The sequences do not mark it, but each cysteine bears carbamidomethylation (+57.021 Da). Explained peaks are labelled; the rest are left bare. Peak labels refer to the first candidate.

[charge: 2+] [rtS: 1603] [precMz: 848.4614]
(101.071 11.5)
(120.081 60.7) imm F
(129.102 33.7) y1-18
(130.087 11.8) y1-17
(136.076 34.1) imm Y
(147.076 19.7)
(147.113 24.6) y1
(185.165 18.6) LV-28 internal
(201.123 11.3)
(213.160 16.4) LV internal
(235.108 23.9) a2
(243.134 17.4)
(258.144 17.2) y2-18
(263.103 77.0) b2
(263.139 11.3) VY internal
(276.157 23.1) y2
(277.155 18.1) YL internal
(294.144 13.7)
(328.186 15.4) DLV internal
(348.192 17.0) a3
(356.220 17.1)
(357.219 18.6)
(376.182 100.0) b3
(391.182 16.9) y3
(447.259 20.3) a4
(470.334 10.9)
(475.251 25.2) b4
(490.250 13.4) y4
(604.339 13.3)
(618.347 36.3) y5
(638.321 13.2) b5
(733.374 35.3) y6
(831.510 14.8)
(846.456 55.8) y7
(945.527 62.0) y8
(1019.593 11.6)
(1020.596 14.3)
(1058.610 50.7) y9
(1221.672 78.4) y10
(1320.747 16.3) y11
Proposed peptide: FDLVYLVLDKVDEK (confidence 99%)
Formula: C80H126N16O24 | Theoretical neutral mass: 1694.9131 Da | Bonds covered: 12 of 13 | Precursor neutral mass: 1694.908 Da | Residues whose order the peaks leave open: F1-D2

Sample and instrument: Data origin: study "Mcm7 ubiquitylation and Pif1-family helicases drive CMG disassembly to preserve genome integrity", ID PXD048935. This one is from Saccharomyces cerevisiae. Sample conditions: strain: W303 background; material: cell extract immunoprecipitate; time: mid S-phase; extract: IgG immunoprecipitation, gel lane cut into 40 slices. Protease: trypsin. The spectra were recorded on Orbitrap Exploris 480.